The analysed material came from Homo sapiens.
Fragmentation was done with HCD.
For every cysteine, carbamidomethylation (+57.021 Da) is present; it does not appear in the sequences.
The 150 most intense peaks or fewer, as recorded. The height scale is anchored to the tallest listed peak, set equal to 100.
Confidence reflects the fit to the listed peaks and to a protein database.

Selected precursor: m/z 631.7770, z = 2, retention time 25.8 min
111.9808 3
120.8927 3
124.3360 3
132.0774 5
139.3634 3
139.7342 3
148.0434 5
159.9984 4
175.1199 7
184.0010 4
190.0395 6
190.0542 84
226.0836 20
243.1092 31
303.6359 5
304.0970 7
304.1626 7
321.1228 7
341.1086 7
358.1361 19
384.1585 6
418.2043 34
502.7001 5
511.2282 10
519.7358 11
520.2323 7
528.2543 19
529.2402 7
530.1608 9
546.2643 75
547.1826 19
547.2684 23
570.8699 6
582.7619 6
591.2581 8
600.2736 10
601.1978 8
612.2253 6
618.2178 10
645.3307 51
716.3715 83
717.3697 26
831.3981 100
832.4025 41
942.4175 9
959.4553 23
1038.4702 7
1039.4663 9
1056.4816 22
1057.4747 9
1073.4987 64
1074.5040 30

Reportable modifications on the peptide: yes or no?
Yes, specifically acetylation on the N-terminus and oxidation on M1.

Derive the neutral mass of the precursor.
1261.539 Da. Working: subtract the proton mass 1.00728 from the m/z, then multiply by 2.

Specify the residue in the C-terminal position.
Arginine, i.e. R.

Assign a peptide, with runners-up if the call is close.
[+42.0106]-M[+15.9949]NQDAVQNER (prob. 0.99)

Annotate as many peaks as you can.
mz,ion
831.3981,y7
190.0542,b1
716.3715,y6
546.2643,y4
1073.4987,y9
645.3307,y5
832.4025,y7 isotope
418.2043,y3
243.1092,internal NQ
1074.5040,y9 isotope
717.3697,y6 isotope
547.2684,y4 isotope
959.4553,y8
1056.4816,y9-NH3
358.1361,internal NQD
547.1826,b4
528.2543,y4-H2O
618.2178,b5
530.1608,b4-NH3
601.1978,b5-NH3
175.1199,y1
304.1626,y2
304.0970,b2
529.2402,y4-NH3

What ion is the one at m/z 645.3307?
The peak at m/z 645.3307 is assigned to y5, which represents the last 5 residues (VQNER), charge 1+.

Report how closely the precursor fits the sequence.
Referenced to the computed m/z of 631.7751, the error is +3.0 ppm.

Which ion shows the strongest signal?
The signal at m/z 831.3981 corresponds to y7, namely the last 7 residues (DAVQNER), charge 1+.

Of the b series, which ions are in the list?
b1, b2, b4 and b5.